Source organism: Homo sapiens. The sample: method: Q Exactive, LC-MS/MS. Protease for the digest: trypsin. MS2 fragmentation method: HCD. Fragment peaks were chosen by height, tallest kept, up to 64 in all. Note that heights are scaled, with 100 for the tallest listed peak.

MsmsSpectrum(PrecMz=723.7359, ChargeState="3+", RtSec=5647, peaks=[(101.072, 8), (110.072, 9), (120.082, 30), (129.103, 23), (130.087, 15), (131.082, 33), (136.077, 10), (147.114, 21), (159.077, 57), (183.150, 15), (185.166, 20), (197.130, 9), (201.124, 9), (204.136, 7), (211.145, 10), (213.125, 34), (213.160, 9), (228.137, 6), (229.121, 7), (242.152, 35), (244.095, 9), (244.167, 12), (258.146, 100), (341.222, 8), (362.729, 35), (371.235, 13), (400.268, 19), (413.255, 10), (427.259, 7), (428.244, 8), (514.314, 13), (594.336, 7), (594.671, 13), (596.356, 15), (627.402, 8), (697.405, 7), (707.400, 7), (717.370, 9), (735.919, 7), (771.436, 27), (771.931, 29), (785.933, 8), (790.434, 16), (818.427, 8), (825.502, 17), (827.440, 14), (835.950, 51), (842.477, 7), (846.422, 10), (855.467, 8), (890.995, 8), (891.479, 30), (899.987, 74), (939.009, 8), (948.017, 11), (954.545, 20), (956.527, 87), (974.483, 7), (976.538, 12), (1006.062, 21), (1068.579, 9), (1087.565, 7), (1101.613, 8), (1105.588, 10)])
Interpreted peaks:
y1 +K 147.114
y3 +PR 400.268
y4 +N 514.314
y5 +I 627.402
y6++ +P 362.729
y7 +T 825.502
y7++ 413.255
y9 +NE 1068.579
y12++ +RVF 735.919
y13++ +A 771.436
y14++ +E 835.950
y15++ +Q 899.987
y16++ +L 956.527
y17++ +V 1006.062
b2 +SA 159.077
b3 +V 258.146
b4 +L 371.235
b8 855.467
b8++ 428.244
b9 +V 954.545
b10 +F 1101.613
y1-H2O 129.103
y1-NH3 130.087
y14-NH3++ 827.440
y15-H2O++ 890.995
y15-NH3++ 891.479
y16-NH3++ 948.017
a2 131.082
int(PI-CO) 183.150
int(VL-CO) 185.166
int(PI) 211.145
int(VL) 213.160
int(IN) 228.137
int(LQ) 242.152
int(NE) 244.095
int(VLQ) 341.222
Imm-Q 101.072
Imm-F 120.082
Top candidate: SAVLQEARVFNETPINPRK
Confidence in the match: very strong, 99%
Calculated mass: 2168.1702 Da
Matched intensity: 76%
Cleavages seen: 15 of 18
Protein: Coatomer subunit gamma-1 (COPG1, Q9Y678)
Organism: Homo sapiens